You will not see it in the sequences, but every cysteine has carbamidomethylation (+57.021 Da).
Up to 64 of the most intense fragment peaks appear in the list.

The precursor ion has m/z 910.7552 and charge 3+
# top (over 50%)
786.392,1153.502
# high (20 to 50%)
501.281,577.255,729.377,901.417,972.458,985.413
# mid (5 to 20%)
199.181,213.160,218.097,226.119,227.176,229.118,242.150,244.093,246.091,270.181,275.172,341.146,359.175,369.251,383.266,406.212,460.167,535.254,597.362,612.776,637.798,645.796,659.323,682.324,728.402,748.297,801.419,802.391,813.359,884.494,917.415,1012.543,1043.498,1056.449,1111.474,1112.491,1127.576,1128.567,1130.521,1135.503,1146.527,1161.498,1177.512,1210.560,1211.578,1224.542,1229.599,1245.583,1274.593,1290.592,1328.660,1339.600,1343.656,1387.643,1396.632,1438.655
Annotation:
275.172 → y3
406.212 → y4
535.254 → y5
682.324 → y6
813.359 → y7
985.413 → y9
1056.449 → y10
1153.502 → y11
577.255 → y11++
1224.542 → y12
612.776 → y12++
227.176 → b2
597.362 → b5
728.402 → b6
884.494 → b8
1012.543 → b9
1127.576 → b10
1343.656 → b12
199.181 → a2
226.119 → int(PAG)
242.150 → int(LQ)
244.093 → int(QD)
341.146 → int(PAGD)
460.167 → int(QDTD)
Sequence: LLLQEMGVQDTDYAPAGDMFEMGAK, 0.99
PTMs: none
Formula: C118H184N28O40S3
Precursor error: +1.9 ppm
Intensity explained: 45%
Cleavages seen: 16 of 24
Neutral mass: 2729.244 Da

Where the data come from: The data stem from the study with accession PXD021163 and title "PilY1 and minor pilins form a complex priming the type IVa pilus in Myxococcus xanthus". Origin (species): Myxococcus xanthus DK 1622. Sample conditions: strain: DK1622 derivative. Cleaved with trypsin. Spectra from Q Exactive.